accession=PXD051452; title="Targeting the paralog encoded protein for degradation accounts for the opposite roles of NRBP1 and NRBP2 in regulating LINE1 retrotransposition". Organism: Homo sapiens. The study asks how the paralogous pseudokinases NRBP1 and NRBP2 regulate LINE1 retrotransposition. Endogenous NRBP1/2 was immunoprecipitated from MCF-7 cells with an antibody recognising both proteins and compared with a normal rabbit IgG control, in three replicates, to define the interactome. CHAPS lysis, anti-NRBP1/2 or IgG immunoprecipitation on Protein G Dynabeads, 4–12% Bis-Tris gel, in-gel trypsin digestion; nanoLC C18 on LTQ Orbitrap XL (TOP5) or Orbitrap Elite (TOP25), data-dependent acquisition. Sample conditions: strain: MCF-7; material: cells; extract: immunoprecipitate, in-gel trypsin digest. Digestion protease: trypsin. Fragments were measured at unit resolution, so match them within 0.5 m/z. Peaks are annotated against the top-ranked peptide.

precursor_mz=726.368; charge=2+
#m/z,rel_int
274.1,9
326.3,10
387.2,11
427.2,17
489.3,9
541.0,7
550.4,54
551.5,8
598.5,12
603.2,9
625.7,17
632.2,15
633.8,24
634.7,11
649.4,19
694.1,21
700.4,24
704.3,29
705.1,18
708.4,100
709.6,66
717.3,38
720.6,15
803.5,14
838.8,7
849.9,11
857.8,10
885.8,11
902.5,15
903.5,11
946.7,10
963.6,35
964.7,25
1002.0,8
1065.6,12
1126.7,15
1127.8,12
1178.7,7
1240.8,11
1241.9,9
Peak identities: y2 +VR (274.1); y3 +L (387.2); y4 +Y (550.4); y5 +V (649.4); y6 +A (720.6); y8 +NE (963.6); y9 +Y (1126.7); y10 +N (1240.8); b3 +(+26.02)-ANN (326.3); b4 +Y (489.3); b5 +N (603.2); b7 +EA (803.5); b8 +V (902.5); b9 +Y (1065.6); b10 +L (1178.7); y8-NH3 (946.7); parent-H2O 2+ (717.3); y4 iso1 (551.5); y8 iso1 (964.7); y9 iso1 (1127.8); y10 iso1 (1241.9)
Best match: (+26.02)-ANNYNEAVYLVR - 80%
Neutral mass: 1450.721 Da